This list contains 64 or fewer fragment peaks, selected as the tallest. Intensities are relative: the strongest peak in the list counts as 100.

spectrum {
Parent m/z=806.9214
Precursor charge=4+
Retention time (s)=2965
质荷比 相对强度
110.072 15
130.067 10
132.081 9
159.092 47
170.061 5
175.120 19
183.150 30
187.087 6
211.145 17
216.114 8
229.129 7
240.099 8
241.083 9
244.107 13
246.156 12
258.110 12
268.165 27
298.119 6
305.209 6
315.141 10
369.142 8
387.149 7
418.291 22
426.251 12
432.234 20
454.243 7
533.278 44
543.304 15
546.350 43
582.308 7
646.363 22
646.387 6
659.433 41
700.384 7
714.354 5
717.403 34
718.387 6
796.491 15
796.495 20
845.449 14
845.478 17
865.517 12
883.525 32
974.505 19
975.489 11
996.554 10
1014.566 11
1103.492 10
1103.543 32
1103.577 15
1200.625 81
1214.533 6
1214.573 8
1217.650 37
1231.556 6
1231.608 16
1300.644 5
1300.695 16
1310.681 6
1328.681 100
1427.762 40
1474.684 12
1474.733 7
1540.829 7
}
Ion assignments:
y1	175.120
y2	246.156
y3	432.234
y4	533.278
y5	646.363
y6	717.403
y7	845.449
y8	974.505
y9	1103.543
y10	1231.608
y12	1474.684
b1	418.291
b2	546.350
b3	659.433
b4	796.495
b5	883.525
b6	1014.566
b7 2+	543.304
b8	1200.625
b9	1328.681
b10	1427.762
b11	1540.829
y2-NH3	229.129
y6-NH3	700.384
y10-NH3	1214.573
b5-H2O	865.517
b6-H2O	996.554
b9-H2O	1310.681
a9	1300.695
internal-LP-CO	183.150
internal-LP	211.145
internal-GW-CO	216.114
internal-GW	244.107
internal-PLG	268.165
internal-WQ	315.141
internal-QEE	387.149
internal-PLGW	454.243
immonium H	110.072
immonium W	159.092
whole tag	305.209
Sequences that fit:
1) (+304.21)-LQIHSMADQVLPLGWQEEQAITWAR, high, 99%
Mods: an iTRAQ 8-plex tag on the N-terminus; Error: -5.9 ppm; Matched intensity: 79%; Bonds covered: 22 of 24; Source protein: Amine oxidase (AOC1, A0ABI7XRB1); Residues: 600-624; Order taken from the database: P12-L13, G14-W15

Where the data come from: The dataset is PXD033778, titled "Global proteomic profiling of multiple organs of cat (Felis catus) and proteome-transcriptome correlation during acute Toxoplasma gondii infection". Sampled organism(s): Felis catus. Sample conditions: time: 7 days post-infection. Digestion protease: trypsin. Instrument for these spectra: TripleTOF 5600.